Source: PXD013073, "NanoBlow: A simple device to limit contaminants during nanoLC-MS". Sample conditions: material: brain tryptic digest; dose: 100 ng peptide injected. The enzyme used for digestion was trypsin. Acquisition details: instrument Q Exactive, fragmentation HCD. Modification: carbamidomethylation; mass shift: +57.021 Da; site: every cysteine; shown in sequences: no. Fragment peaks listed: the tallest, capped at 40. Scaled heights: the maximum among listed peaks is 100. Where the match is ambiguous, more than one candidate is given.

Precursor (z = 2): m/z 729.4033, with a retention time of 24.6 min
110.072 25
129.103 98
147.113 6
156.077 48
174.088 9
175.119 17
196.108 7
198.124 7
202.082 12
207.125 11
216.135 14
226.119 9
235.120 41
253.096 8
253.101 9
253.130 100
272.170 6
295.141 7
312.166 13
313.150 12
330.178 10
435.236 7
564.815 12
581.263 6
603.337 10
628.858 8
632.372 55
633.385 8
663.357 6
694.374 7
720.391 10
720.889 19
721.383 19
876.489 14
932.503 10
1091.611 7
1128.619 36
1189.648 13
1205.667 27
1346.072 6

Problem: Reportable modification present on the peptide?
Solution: The answer is no.

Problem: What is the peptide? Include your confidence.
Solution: NSKPVHTTILNPH 99%

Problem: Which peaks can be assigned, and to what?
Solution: 110.072 -> Imm-H, 156.077 -> y1, 174.088 -> a2, 198.124 -> int(SK-H2O), 202.082 -> b2, 216.135 -> int(SK), 235.120 -> y2-H2O, 253.130 -> y2, 312.166 -> b3-H2O, 313.150 -> b3-NH3, 330.178 -> b3, 435.236 -> int(PVHT), 564.815 -> y10^2, 603.337 -> b11^2, 628.858 -> y11^2, 663.357 -> b6, 720.391 -> prec-H2O^2, 720.889 -> prec-NH3^2, 932.503 -> y8, 1091.611 -> b10, 1128.619 -> y10, 1205.667 -> b11

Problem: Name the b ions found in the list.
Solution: b2, b3, b6, b10 and b11.

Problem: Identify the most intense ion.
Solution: m/z 253.130 corresponds to y2, i.e. the last 2 residues (PH), charge 1+.

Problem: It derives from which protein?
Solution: Calcium/calmodulin-dependent protein kinase type II subunit alpha (Camk2a, P11798), residues 406 to 418.